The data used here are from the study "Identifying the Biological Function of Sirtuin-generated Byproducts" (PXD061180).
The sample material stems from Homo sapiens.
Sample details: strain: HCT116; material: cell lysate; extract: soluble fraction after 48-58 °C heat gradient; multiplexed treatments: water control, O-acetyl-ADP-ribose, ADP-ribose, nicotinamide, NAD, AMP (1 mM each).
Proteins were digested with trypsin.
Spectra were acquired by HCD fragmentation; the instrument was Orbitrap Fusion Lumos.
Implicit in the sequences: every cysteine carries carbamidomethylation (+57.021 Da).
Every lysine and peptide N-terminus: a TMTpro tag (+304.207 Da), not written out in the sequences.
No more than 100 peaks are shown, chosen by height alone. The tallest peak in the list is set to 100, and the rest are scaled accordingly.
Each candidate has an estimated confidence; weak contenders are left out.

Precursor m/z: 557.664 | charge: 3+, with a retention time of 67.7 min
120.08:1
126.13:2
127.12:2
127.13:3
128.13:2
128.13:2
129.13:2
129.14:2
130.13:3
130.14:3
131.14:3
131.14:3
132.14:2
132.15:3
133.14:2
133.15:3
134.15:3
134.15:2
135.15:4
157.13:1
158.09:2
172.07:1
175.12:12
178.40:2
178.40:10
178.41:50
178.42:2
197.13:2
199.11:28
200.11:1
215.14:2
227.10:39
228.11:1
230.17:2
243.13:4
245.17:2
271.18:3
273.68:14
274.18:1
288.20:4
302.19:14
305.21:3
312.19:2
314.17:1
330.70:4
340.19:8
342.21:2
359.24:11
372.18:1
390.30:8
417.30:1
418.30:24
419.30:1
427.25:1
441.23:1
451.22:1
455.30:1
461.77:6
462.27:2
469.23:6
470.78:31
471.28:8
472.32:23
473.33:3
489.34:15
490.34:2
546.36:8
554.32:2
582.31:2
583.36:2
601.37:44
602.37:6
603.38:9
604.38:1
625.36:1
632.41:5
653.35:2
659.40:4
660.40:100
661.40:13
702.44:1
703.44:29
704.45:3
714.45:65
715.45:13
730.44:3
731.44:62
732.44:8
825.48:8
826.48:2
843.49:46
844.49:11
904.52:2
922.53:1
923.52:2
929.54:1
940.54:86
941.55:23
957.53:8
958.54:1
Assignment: IAGGGAPEIELALR
Confidence: confident, 99%
Elemental formula: C68[13C]7H128N18[15N]2O22
Calculated monoisotopic mass: 1669.9688 Da
Explained intensity: 87%
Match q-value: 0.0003
Source protein: T-complex protein 1 subunit delta (CCT4, P50991)
Taxon: Homo sapiens
Fragment ions: [(126.13, "tag reporter"), (127.12, "tag reporter"), (127.13, "tag reporter"), (128.13, "tag reporter"), (128.13, "tag reporter"), (129.13, "tag reporter"), (129.14, "tag reporter"), (130.13, "tag reporter"), (130.14, "tag reporter"), (131.14, "tag reporter"), (131.14, "tag reporter"), (132.14, "tag reporter"), (132.15, "tag reporter"), (133.14, "tag reporter"), (133.15, "tag reporter"), (134.15, "tag reporter"), (134.15, "tag reporter"), (135.15, "tag reporter"), (158.09, "y1-NH3"), (172.07, "int(GGG)"), (175.12, "y1"), (199.11, "int(PE-CO)"), (200.11, "int(PE-CO) M+1"), (215.14, "int(EI-CO)"), (227.10, "int(PE)"), (228.11, "int(PE) M+1"), (243.13, "int(EI)"), (271.18, "y2-NH3"), (288.20, "y2"), (305.21, "intact tag"), (314.17, "int(ELA)"), (340.19, "int(PEI)"), (342.21, "y3-NH3"), (359.24, "y3"), (372.18, "int(EIE)"), (390.30, "a1"), (418.30, "b1"), (419.30, "b1 M+1"), (427.25, "int(IELA)"), (455.30, "y4-NH3"), (461.77, "y8-H2O++"), (462.27, "y8-H2O++ M+1"), (469.23, "int(PEIE)"), (470.78, "y8++"), (471.28, "y8++ M+1"), (472.32, "y4"), (473.33, "y4 M+1"), (489.34, "b2"), (490.34, "b2 M+1"), (546.36, "b3"), (582.31, "int(PEIEL)"), (583.36, "y5-H2O"), (601.37, "y5"), (602.37, "y5 M+1"), (603.38, "b4"), (604.38, "b4 M+1"), (632.41, "a5"), (653.35, "int(PEIELA)"), (660.40, "b5"), (661.40, "b5 M+1"), (703.44, "a6"), (704.45, "a6 M+1"), (714.45, "y6"), (715.45, "y6 M+1"), (731.44, "b6"), (732.44, "b6 M+1"), (825.48, "y7-H2O"), (826.48, "y7-H2O M+1"), (843.49, "y7"), (844.49, "y7 M+1"), (922.53, "y8-H2O"), (923.52, "y8-NH3"), (929.54, "a8"), (940.54, "y8"), (941.55, "y8 M+1"), (957.53, "b8"), (958.54, "b8 M+1")]